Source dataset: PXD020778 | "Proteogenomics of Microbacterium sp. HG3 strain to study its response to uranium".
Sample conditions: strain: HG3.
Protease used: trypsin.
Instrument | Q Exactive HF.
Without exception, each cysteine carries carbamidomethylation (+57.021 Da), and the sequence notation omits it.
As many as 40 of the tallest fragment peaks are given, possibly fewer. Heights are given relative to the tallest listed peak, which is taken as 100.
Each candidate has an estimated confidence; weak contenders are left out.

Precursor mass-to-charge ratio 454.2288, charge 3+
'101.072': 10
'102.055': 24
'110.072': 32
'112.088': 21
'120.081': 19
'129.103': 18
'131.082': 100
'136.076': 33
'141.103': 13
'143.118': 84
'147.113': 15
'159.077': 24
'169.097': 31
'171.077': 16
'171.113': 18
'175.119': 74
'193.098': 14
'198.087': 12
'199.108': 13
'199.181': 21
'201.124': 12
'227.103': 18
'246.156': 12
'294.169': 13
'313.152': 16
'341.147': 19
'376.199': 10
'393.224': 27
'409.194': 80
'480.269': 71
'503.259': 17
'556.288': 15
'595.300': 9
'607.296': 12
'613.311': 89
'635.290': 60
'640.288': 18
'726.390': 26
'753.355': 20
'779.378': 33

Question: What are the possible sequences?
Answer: RHDPEIGYFAR
Assignment confidence: 99%

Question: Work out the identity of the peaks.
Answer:
* 613.311 = y5
* 143.118 = internal IG-CO
* 409.194 = b3
* 175.119 = y1
* 635.290 = b5
* 136.076 = imm. Y
* 110.072 = imm. H
* 393.224 = y3
* 726.390 = y6
* 102.055 = imm. E
* 112.088 = imm. R-NH3
* 120.081 = imm. F
* 227.103 = internal PE
* 171.113 = internal IG
* 556.288 = y4
* 199.108 = internal PE-CO
* 294.169 = b2
* 246.156 = y2
* 607.296 = a5
* 376.199 = y3-NH3

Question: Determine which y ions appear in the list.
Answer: y1, y2, y3, y4, y5 and y6.

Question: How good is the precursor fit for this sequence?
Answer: Computed m/z 454.2301, giving -2.8 ppm error.

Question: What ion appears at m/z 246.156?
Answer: The identity of the m/z 246.156 peak is y2: the last 2 residues (AR), charge 1+.